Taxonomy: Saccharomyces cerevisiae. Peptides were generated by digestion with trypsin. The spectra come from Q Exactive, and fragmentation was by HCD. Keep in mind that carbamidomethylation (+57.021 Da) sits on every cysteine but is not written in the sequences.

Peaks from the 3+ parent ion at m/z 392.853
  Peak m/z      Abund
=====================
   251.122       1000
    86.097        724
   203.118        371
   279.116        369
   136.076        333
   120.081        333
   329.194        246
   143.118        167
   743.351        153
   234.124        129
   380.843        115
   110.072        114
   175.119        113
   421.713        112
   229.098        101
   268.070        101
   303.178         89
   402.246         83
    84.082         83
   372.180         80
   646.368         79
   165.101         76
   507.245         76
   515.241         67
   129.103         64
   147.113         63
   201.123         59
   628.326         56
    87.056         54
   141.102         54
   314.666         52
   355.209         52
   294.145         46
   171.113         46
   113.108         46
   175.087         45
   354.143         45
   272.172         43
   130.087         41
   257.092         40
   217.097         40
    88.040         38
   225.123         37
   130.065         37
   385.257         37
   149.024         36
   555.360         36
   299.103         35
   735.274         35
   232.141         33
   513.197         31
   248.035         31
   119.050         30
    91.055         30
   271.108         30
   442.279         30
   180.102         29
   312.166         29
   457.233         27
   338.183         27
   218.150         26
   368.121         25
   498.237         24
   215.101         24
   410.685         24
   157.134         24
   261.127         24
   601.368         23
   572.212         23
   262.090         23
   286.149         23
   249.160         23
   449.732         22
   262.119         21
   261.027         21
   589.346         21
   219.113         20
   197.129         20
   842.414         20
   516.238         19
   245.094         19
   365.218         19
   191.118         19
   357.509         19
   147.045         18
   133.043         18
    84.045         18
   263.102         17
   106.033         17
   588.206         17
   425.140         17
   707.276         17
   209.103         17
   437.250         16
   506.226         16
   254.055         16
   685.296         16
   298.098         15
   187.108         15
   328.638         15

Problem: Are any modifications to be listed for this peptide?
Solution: The answer is no.

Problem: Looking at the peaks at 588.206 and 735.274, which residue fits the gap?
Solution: Observed difference: 147.068. Matching residue: phenylalanine (F). Residue mass: 147.068.

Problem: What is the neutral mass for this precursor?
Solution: Applying (m/z − 1.00728) × 3 yields 1175.537 Da.

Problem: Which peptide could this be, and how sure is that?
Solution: YDDHGFLPGR [0.99]

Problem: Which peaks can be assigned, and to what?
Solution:
  175.119 y_1 +R
  232.141 y_2 +G
  329.194 y_3 +P
  165.101 y_3²⁺
  442.279 y_4 +L
  589.346 y_5 +F
  646.368 y_6 +G
  449.732 y_8²⁺ +DH
  507.245 y_9²⁺ +D
  588.206 b_5
  735.274 b_6 +F
  312.166 y_3-NH3
  498.237 y_9-H2O²⁺
  257.092 b_4-H2O²⁺
  707.276 a_6
  368.121 DDH internal
  425.140 DDHG internal
  86.097 imm. L/I
  88.040 imm. D
  110.072 imm. H
  120.081 imm. F
  136.076 imm. Y

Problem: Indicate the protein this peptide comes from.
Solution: Ribosome biogenesis protein TSR1 (TSR1, Q07381), residues 374 to 383.

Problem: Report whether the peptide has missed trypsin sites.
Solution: Zero missed sites.

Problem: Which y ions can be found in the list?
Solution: y1, y2, y3, y4, y5, y6, y8 and y9.